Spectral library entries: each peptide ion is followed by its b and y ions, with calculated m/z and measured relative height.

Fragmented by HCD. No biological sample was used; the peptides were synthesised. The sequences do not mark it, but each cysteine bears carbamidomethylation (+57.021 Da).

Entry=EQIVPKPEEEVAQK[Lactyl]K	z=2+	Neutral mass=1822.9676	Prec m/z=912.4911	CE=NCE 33
# Mass	rel. int.	assignment
147.113	6	y1
258.108	67	b2
347.229	19	y2
371.193	53	b3
452.243	4	y7^2
470.261	4	b4
475.287	3	y3
546.325	14	y4
565.290	5	y9^2
645.393	5	y5
677.864	16	y11^2
727.398	12	y12^2
774.436	4	y6
903.478	17	y7
1032.521	3	y8
1129.573	60	y9
1179.589	4	b10
1257.668	8	y10
1354.721	100	y11
1453.790	11	y12
1477.753	4	b13
1566.874	3	y13
//

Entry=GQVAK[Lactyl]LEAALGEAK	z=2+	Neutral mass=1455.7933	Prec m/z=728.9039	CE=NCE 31
# Mass	rel. int.	assignment
147.113	10	y1
186.087	100	b2
218.150	9	y2
285.156	32	b3
330.190	2	y7^2
347.193	6	y3
356.193	16	b4
404.214	17	y4
451.253	1	y9^2
517.298	14	y5
551.311	2	y10^2
556.309	5	b5
586.830	2	y11^2
588.335	10	y6
636.364	3	y12^2
659.372	16	y7
669.393	4	b6
788.415	39	y8
869.473	1	b8
901.499	45	y9
940.510	1	b9
1101.615	26	y10
1172.652	30	y11
1271.721	7	y12
//

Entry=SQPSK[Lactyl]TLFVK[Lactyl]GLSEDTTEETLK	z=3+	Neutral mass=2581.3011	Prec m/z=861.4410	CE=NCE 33
# Mass	rel. int.	assignment
147.113	17	y1
216.098	33	b2
260.197	8	y2
361.245	21	y3
400.183	2	b4
481.253	2	b8^2
490.287	17	y4
600.299	3	b5
619.330	16	y5
659.356	3	b11^2
701.346	10	b6
720.377	15	y6
761.878	6	y13^2
814.430	13	b7
821.425	30	y7
936.452	47	y8
961.499	20	b8
1060.567	15	b9
1065.495	39	y9
1152.527	100	y10
1265.611	21	y11
1317.705	6	b11
1322.632	84	y12
1522.748	22	y13
1621.817	6	y14
1768.885	2	y15
//

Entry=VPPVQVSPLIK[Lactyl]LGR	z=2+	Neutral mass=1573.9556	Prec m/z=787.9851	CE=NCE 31
# Mass	rel. int.	assignment
175.119	3	y1
197.128	19	b2
232.140	2	y2
294.181	8	b3
345.224	1	y3
393.250	3	b4
434.784	2	y7^2
478.300	1	y8^2
521.308	6	b5
545.341	2	y4
620.377	4	b6
672.419	1	b12^2
689.924	5	y12^2
707.409	1	b7
738.451	100	y13^2
771.509	1	y6
868.561	12	y7
955.594	16	y8
1030.630	1	b10
1054.662	9	y9
1182.720	10	y10
1281.789	3	y11
1378.842	31	y12
1475.894	1	y13
//

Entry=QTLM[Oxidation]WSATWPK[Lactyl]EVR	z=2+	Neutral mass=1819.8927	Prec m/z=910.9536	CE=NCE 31
# Mass	rel. int.	assignment
175.119	100	y1
230.114	38	b2
274.187	22	y2
403.230	22	y3
494.267	6	y7^2
573.301	6	y9^2
666.341	5	y10^2
700.399	69	y5
774.364	2	b12^2
796.401	2	y12^2
834.381	18	b7
886.478	34	y6
987.526	25	y7
1058.563	31	y8
1145.595	38	y9
1331.674	4	y10
1591.794	3	y12
1646.788	3	b13
//

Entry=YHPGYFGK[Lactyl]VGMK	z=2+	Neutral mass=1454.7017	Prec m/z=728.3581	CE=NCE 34
# Mass	rel. int.	assignment
147.113	5	y1
278.153	1	y2
301.130	100	b2
335.175	6	y3
398.182	1	b3
434.243	4	y4
578.297	5	y10^2
618.267	1	b5
634.359	3	y5
646.826	1	y11^2
691.381	8	y6
838.449	7	y7
1001.512	4	y8
1022.473	1	b8
1058.534	9	y9
1155.587	68	y10
//